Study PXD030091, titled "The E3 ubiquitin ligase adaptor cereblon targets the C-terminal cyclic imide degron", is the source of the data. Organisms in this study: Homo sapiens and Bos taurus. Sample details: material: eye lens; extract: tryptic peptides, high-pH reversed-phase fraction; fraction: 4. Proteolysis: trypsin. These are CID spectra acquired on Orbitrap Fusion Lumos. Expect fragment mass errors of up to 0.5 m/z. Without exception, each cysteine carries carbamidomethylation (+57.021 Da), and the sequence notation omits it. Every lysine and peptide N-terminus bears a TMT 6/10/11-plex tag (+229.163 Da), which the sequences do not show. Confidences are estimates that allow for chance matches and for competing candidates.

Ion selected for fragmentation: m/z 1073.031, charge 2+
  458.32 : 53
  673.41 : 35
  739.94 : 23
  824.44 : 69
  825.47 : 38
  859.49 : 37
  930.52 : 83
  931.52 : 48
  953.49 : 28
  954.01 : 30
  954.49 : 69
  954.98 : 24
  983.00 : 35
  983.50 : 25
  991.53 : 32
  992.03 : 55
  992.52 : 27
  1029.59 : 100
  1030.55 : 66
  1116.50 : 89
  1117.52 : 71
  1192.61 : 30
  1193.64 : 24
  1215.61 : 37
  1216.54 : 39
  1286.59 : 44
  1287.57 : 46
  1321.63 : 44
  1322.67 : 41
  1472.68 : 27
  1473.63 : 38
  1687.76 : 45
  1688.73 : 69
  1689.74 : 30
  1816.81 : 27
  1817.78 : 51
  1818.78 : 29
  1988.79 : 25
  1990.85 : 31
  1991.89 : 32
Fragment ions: 824.44 y7+, 953.49 y8+, 1116.50 y9+, 1215.61 y10+, 1286.59 y11+, 1472.68 y12+, 1687.76 y15+, 1816.81 y16+, 458.32 b2+, 673.41 b5+, 859.49 b6+, 930.52 b7+, 1029.59 b8+, 1192.61 b9+, 1321.63 b10+, 954.01 b15++, 825.47 y7+ iso1, 931.52 b7+ iso1, 1030.55 b8+ iso1, 1117.52 y9+ iso1, 1193.64 b9+ iso1, 1322.67 b10+ iso1
Possible sequences: {"VEGGTWAVYERPNFAGY": "very high"}
PTMs: only the fixed ones; Elemental formula: C97[13C]4H142N23[15N]O28; Monoisotopic mass: 2144.0530 Da; Observed mass: 2144.047 Da; Order not shown by the fragments: G3-T5, R11-A15, G16-Y17